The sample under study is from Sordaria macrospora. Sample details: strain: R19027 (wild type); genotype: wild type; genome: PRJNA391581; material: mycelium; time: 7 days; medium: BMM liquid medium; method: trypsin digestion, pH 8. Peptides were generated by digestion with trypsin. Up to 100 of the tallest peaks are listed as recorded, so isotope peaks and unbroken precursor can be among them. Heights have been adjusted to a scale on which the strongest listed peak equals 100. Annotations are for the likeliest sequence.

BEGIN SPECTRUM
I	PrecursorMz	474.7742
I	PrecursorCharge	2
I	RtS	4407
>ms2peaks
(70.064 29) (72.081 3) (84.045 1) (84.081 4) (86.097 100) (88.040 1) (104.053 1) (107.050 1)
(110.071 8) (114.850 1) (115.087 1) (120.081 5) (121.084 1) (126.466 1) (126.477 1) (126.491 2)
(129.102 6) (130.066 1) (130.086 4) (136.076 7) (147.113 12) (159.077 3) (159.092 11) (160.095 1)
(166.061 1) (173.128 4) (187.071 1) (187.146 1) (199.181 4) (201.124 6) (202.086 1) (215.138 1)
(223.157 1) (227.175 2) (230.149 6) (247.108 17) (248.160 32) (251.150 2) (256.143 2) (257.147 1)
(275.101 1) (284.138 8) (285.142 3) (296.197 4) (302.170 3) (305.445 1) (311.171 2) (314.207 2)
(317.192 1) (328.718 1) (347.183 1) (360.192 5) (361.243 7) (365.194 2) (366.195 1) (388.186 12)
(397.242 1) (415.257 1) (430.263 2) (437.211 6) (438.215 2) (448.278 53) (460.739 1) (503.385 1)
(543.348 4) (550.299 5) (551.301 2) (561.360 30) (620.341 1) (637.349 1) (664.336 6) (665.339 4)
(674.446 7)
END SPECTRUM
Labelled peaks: y1 +K 147.113, y2 +T 248.160, y3 +I 361.243, y4 +S 448.278, y5 +L 561.360, y6 +L 674.446, b2 +[-17.0265]-QY 275.101, b3 +L 388.186, y1-18 129.102, y1-17 130.086, y2-18 230.149, y4-18 430.263, y5-18 543.348, y6-18(2+) 328.718, a1 84.045, a2 247.108, a3 360.192, int LS-28 173.128, int IT-28 187.146, int LL-28 199.181, int LS 201.124, int IT 215.138, int LL 227.175, int LLS-18 296.197, int SIT 302.170, int LLS 314.207, int LSIT 415.257, imm. K-17 84.081, imm. L/I 86.097, imm. Y 136.076
Proposed peptides:
  [-17.0265]-QYLLSITK (0.99)
Chemical formula: C45H73N9O13 | Matched intensity: 73% | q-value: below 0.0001 | Taxon: Sordaria macrospora